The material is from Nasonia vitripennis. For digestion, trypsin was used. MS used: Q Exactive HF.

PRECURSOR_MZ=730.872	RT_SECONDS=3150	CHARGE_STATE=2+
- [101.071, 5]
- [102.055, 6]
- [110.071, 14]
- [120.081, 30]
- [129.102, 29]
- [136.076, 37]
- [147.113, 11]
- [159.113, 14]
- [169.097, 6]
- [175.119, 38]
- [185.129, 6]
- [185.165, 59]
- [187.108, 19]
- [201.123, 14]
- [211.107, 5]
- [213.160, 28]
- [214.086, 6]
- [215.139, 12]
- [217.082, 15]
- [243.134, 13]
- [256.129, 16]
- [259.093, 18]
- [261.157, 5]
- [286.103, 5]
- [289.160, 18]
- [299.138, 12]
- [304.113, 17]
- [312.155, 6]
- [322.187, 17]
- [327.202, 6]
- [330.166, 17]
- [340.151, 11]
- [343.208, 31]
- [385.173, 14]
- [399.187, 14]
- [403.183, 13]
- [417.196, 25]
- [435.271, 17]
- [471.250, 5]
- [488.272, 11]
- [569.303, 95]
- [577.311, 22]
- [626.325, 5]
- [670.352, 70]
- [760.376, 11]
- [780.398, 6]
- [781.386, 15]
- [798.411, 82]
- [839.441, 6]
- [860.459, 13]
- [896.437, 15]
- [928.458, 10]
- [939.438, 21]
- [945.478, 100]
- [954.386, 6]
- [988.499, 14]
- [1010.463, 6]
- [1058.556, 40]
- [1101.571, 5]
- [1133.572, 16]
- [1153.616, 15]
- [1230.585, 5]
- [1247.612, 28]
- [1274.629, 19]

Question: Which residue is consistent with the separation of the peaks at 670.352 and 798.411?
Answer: The gap equals 128.059 and corresponds to glutamine (Q), which has a residue mass of 128.059.

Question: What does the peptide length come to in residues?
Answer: A total of 13 residues.

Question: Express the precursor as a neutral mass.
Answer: With 1.00728 as the proton mass, (m/z − 1.00728) × 2 = 1459.729 Da.

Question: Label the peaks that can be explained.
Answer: 175.12 = y1 +R, 343.21 = y3 +PA, 569.30 = y5 +PE, 670.35 = y6 +T, 798.41 = y7 +Q, 945.48 = y8 +F, 1058.56 = y9 +L, 1274.63 = y11 +SE, 187.11 = b2 +VS, 403.18 = b4 +SE, 780.40 = y7-H2O, 781.39 = y7-NH3, 928.46 = y8-NH3, 169.10 = b2-H2O, 256.13 = b3-H2O, 385.17 = b4-H2O, 159.11 = a2, 215.14 = internal EL-CO, 217.08 = internal SE, 243.13 = internal EL, 286.10 = internal SSE-H2O, 304.11 = internal SSE, 312.16 = internal SEL-H2O, 330.17 = internal SEL, 417.20 = internal SSEL, 101.07 = Q immonium, 102.06 = E immonium, 120.08 = F immonium

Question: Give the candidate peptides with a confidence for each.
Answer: VSSELFQTPEPAR
Match probability: 99%

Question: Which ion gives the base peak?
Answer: m/z 945.478 is assigned as y8, that is, the last 8 residues (FQTPEPAR), charge 1+.

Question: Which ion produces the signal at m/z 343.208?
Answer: The peak at m/z 343.208 belongs to y3, i.e. the last 3 residues (PAR), charge 1+.